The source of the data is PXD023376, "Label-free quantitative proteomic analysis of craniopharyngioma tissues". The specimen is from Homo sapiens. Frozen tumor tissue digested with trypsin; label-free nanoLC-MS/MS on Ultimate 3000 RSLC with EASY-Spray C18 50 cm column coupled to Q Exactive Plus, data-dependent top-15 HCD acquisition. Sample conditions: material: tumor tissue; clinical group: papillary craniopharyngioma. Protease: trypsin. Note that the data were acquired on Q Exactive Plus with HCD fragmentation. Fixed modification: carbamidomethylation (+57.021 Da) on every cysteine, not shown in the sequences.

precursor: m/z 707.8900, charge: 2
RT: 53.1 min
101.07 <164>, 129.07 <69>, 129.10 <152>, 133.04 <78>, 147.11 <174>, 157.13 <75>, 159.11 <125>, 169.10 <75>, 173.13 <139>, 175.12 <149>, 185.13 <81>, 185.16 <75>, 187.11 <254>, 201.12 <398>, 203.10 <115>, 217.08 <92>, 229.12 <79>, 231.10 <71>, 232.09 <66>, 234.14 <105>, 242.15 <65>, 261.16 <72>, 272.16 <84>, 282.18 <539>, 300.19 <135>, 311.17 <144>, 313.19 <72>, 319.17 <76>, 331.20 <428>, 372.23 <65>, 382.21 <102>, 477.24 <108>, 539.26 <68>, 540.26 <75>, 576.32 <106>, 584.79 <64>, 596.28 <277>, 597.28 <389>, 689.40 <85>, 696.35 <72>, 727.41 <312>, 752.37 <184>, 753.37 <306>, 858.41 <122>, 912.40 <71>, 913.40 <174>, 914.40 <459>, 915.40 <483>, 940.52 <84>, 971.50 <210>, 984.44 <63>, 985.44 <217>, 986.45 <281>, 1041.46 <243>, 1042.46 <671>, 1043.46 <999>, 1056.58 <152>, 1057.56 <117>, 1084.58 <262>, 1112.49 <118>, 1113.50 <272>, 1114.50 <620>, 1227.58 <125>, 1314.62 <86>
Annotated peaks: y1 = 147.11, y2 = 234.14, y3 = 331.20, b7 = 858.41, b8 = 971.50, b9 = 1084.58, y1-H2O = 129.10, y3-H2O = 313.19, b8-H2O++ = 477.24, a9 = 1056.58, immonium C(cam) = 133.04
Match: RVCEEIAIIPSK
Chance of being right: 90%
PTMs: only the fixed ones | Intensity explained: 15% | Bonds covered: 5 of 11 | Neutral mass: 1413.765 Da | Residues whose order the peaks leave open: R1-A7